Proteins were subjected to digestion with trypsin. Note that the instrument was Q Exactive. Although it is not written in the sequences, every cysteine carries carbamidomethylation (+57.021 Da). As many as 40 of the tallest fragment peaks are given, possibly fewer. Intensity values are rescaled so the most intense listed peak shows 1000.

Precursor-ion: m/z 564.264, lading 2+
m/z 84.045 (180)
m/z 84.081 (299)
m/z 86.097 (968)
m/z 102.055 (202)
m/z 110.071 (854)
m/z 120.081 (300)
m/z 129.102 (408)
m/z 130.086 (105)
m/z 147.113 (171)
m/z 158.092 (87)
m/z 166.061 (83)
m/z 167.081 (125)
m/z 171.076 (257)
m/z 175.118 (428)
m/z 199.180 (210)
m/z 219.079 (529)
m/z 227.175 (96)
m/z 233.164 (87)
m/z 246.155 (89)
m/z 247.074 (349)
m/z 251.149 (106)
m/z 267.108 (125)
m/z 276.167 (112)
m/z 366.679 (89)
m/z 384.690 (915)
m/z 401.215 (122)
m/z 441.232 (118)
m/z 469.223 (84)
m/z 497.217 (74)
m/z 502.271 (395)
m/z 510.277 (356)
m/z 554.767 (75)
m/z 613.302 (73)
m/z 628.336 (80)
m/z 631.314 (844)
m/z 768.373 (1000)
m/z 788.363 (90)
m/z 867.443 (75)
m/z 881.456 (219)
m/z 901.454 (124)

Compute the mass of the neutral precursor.
1126.513 Da = 2 × (m/z − 1.00728).

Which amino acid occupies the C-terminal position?
R = arginine.

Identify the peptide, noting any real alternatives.
DMIHEQQAR, 90%

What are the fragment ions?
{"768.373": "y6", "86.097": "imm(L/I)", "384.690": "y6++", "110.071": "imm(H)", "631.314": "y5", "219.079": "a2", "175.118": "y1", "502.271": "y4", "247.074": "b2", "881.456": "y7", "102.055": "imm(E)", "84.045": "imm(E-H2O)", "267.108": "internal HE", "441.232": "y7++", "251.149": "internal IH", "246.155": "y2", "158.092": "y1-NH3", "469.223": "a4", "497.217": "b4", "613.302": "y5-H2O"}

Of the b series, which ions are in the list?
b2 and b4.

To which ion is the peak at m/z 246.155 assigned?
What appears at m/z 246.155 is y2, namely the last 2 residues (AR), charge 1+.